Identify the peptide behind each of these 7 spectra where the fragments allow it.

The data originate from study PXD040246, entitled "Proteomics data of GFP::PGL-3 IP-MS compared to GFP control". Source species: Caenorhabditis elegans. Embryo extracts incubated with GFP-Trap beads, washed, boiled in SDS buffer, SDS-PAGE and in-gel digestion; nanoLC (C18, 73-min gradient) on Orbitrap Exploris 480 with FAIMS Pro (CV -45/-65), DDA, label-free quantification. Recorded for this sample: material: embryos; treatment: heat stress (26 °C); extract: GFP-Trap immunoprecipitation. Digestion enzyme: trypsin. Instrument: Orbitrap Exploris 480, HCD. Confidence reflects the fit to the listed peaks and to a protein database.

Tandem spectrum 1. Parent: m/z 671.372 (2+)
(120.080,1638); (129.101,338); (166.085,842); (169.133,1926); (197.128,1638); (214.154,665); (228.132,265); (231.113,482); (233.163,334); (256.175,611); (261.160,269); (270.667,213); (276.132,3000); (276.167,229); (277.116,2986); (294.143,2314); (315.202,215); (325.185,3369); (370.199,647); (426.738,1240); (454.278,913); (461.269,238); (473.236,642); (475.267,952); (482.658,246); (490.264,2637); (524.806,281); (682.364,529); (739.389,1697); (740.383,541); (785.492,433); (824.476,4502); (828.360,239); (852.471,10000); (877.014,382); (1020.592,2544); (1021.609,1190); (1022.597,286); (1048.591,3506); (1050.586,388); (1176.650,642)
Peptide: RVPTPMGLPVQF
Assignment confidence: confident
Modifications: none
Elemental formula: C62H100N16O15S
Monoisotopic mass: 1340.7275 Da
Matched intensity: 88%
Bond coverage: 8 of 11
Organism: Caenorhabditis elegans
Assigned peaks:
* 852.471 = b8
* 824.476 = a8
* 1048.591 = b10
* 325.185 = internal-PVQ
* 276.132 = y2-H2O
* 277.116 = y2-NH3
* 490.264 = y4
* 1020.592 = a10
* 294.143 = y2
* 169.133 = internal-VP-CO
* 739.389 = b7
* 120.080 = imm. F
* 197.128 = internal-VP
* 426.738 = b8^2
* 475.267 = b9^2
* 454.278 = b4
* 166.085 = y1
* 370.199 = b7^2
* 473.236 = y4-NH3
* 1176.650 = b11
* 256.175 = b2
* 682.364 = b6
* 524.806 = b10^2
* 228.132 = internal-VQ

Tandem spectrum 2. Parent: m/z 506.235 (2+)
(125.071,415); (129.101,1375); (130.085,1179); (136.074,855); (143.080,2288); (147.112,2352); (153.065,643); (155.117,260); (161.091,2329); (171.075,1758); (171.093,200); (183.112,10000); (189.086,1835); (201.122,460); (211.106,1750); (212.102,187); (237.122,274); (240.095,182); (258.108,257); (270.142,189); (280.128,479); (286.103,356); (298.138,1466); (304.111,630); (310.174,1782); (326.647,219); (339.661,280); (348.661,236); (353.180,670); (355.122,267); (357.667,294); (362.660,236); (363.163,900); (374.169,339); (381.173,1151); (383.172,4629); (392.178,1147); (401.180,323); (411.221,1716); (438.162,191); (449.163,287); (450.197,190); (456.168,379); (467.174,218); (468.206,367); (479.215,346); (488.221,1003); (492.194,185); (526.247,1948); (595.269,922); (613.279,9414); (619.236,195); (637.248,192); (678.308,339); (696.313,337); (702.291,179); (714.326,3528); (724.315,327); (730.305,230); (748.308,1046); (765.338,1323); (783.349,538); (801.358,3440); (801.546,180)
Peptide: [Glu->pyro-Glu]-EVSTSDTYK
Assignment confidence: likely
Assigned peaks:
* 183.112 = a2
* 613.279 = y5
* 714.326 = y6
* 801.358 = y7
* 147.112 = y1
* 161.091 = internal-ST-CO
* 526.247 = y4
* 189.086 = internal-ST
* 310.174 = y2
* 171.075 = internal-ST-H2O
* 211.106 = b2
* 411.221 = y3
* 298.138 = b3
* 129.101 = y1-H2O
* 130.085 = y1-NH3
* 381.173 = b4-H2O
* 392.178 = y7-H2O^2
* 595.269 = y5-H2O
* 136.074 = imm. Y
* 304.111 = internal-TSD
* 783.349 = y7-H2O
* 280.128 = b3-H2O
* 468.206 = b5-H2O
* 286.103 = internal-TSD-H2O
* 696.313 = y6-H2O
* 401.180 = y7^2
* 357.667 = y6^2
* 348.661 = y6-H2O^2
* 467.174 = internal-SDTY
* 270.142 = a3
* 702.291 = b7

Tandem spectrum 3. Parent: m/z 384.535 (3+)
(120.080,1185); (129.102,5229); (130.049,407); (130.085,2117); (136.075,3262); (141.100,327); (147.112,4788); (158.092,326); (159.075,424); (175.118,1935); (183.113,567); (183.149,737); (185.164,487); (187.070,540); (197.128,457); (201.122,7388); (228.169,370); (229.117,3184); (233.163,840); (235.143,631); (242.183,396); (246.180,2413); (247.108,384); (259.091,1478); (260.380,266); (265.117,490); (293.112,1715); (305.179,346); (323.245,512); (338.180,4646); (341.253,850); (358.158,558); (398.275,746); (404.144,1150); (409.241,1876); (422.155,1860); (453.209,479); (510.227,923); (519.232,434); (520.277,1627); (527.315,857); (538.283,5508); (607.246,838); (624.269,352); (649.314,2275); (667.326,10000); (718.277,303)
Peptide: KLVGENGDYR at M+1
Assignment confidence: confident
Modifications: none
Elemental formula: C49H79N15O17
Monoisotopic mass: 1149.5778 Da
Matched intensity: 21%
Bond coverage: 8 of 9
Organism: Caenorhabditis elegans
Assigned peaks:
* 338.180 = y2
* 136.075 = imm. Y
* 175.118 = y1
* 510.227 = y4
* 527.315 = b5
* 341.253 = b3
* 607.246 = y5-NH3
* 398.275 = b4
* 323.245 = b3-H2O
* 453.209 = y3
* 242.183 = b2
* 247.108 = y4-NH3^2
* 624.269 = y5
* 158.092 = y1-NH3

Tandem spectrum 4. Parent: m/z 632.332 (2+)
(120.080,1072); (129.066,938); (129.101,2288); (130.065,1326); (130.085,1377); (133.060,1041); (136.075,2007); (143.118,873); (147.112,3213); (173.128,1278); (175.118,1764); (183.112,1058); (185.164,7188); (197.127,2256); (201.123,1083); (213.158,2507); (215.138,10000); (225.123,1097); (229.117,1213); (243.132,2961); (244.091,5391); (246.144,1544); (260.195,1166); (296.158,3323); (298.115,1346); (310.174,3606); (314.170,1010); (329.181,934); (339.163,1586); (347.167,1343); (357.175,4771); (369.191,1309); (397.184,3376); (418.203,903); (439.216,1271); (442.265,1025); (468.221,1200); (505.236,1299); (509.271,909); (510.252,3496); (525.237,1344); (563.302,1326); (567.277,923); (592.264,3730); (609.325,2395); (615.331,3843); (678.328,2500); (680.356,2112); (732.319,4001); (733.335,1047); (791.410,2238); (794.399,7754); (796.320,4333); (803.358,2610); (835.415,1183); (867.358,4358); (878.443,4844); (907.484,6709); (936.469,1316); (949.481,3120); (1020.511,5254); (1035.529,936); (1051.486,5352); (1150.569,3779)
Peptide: LN[Deamidated]QINAVAEYK
Assignment confidence: confident
Modifications: deamidation on N2
Elemental formula: C56H90N14O19
Monoisotopic mass: 1262.6507 Da
Matched intensity: 34%
Bond coverage: 10 of 10
Assigned peaks:
* 794.399 = y7
* 907.484 = y8
* 357.175 = b3
* 1150.569 = y10
* 310.174 = y2
* 510.252 = y4
* 296.158 = y5-H2O^2
* 147.112 = y1
* 609.325 = y5
* 129.101 = y1-H2O
* 680.356 = y6
* 136.075 = imm. Y
* 339.163 = b3-H2O
* 130.085 = y1-NH3
* 936.469 = b9-H2O
* 439.216 = y3
* 229.117 = b2
* 201.123 = a2
* 329.181 = a3
* 567.277 = b5-NH3
* 509.271 = y9-H2O^2

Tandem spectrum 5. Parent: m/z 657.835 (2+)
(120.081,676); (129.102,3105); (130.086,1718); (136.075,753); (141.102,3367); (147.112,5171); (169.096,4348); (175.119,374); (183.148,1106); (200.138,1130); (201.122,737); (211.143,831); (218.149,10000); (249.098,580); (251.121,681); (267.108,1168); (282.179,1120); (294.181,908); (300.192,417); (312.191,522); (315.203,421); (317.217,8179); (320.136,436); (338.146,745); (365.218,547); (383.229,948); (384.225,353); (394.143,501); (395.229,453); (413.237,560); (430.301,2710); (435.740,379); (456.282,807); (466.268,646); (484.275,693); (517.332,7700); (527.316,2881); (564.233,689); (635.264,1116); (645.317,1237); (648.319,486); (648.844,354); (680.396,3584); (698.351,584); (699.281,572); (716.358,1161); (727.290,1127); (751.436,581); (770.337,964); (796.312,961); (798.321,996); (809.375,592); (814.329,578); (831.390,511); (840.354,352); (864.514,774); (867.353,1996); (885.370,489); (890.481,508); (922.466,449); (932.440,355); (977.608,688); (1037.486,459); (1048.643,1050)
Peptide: APLTTC[Trioxidation]YSLVAK
Assignment confidence: probable
Modifications: trioxidation on C6
Elemental formula: C57H95N13O20S
Monoisotopic mass: 1313.6537 Da
Matched intensity: 75%
Bond coverage: 10 of 11
Assigned peaks:
* 218.149 = y2
* 317.217 = y3
* 517.332 = y5
* 147.112 = y1
* 169.096 = b2
* 680.396 = y6
* 141.102 = a2
* 129.102 = y1-H2O
* 430.301 = y4
* 867.353 = b8-H2O
* 130.086 = y1-NH3
* 200.138 = y2-H2O
* 727.290 = internal-PLTTC[Trioxidation]Y
* 282.179 = b3
* 635.264 = b6
* 183.148 = internal-PL-CO
* 383.229 = b4
* 294.181 = internal-PLT-H2O
* 211.143 = internal-PL
* 456.282 = a5
* 136.075 = imm. Y
* 201.122 = y2-NH3
* 484.275 = b5
* 564.233 = internal-PLTTC[Trioxidation]
* 466.268 = b5-H2O
* 413.237 = internal-PLTT
* 365.218 = b4-H2O
* 312.191 = internal-PLT
* 831.390 = y7
* 885.370 = b8
* 300.192 = y3-NH3
* 932.440 = y8

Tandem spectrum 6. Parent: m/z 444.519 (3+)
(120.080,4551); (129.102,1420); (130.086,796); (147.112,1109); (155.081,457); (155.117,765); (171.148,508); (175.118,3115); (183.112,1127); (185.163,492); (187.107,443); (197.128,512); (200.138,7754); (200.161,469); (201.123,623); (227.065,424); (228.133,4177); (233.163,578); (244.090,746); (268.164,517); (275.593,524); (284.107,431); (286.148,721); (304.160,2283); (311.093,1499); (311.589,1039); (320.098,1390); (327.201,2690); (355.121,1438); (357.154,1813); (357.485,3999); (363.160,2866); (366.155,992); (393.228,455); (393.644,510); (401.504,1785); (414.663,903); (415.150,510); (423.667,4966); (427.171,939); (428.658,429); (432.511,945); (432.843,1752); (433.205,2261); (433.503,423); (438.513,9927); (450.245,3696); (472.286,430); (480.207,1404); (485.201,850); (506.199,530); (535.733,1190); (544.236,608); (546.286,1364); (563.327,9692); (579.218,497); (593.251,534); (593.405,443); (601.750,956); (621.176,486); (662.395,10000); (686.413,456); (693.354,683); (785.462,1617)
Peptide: EDQIDFLEER plus a calcium ion in place of two protons (+37.947 Da), site not determined
Assignment confidence: probable
Organism: Caenorhabditis elegans
Assigned peaks:
* 438.513 = parent-H2O^3
* 423.667 = y6^2
* 120.080 = imm. F
* 175.118 = y1
* 363.160 = y8^3
* 304.160 = y2
* 433.205 = y3
* 401.504 = y9^3
* 355.121 = b3-H2O
* 480.207 = y7^2
* 546.286 = y4
* 601.750 = y9^2
* 414.663 = y6-H2O^2
* 286.148 = y2-H2O
* 693.354 = y5
* 544.236 = y8^2
* 415.150 = y6-NH3^2
* 621.176 = b5-H2O
* 227.065 = b2-H2O

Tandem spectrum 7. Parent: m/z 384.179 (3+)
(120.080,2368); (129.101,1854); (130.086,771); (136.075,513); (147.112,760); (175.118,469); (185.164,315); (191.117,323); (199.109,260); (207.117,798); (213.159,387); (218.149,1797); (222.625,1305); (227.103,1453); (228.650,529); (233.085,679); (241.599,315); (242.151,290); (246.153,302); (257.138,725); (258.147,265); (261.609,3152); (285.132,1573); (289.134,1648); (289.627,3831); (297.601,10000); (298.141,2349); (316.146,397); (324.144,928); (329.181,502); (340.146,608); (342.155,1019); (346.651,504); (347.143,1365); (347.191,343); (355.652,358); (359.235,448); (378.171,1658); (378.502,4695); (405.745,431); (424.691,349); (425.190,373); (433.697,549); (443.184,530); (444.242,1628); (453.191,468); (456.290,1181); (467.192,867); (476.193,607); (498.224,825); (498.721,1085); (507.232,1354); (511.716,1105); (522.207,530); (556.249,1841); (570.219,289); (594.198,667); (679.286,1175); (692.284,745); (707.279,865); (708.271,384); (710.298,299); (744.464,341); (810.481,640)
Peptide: HFGVDIPEAK with a calcium ion in place of two protons (+37.947 Da); the site is not settled
Assignment confidence: probable
Organism: Caenorhabditis elegans
Assigned peaks:
* 297.601 = b5^2
* 378.502 = parent-NH3^3
* 120.080 = imm. F
* 298.141 = internal-PEA
* 129.101 = y1-H2O
* 218.149 = y2
* 378.171 = parent-H2O^3
* 444.242 = y4
* 285.132 = b2
* 227.103 = internal-PE
* 347.143 = y6-NH3^2
* 507.232 = y9^2
* 222.625 = y4^2
* 679.286 = a6
* 498.721 = y9-NH3^2
* 342.155 = b3
* 324.144 = b3-H2O
* 467.192 = b8^2
* 707.279 = b6
* 498.224 = y9-H2O^2
* 130.086 = y1-NH3
* 147.112 = y1
* 692.284 = y6-H2O
* 257.138 = a2
* 594.198 = b5
* 433.697 = y8^2
* 346.651 = y6-H2O^2
* 329.181 = y3-H2O
* 425.190 = y8-NH3^2
* 355.652 = y6^2
* 424.691 = y8-H2O^2
* 347.191 = y3
* 710.298 = y6
* 199.109 = internal-PE-CO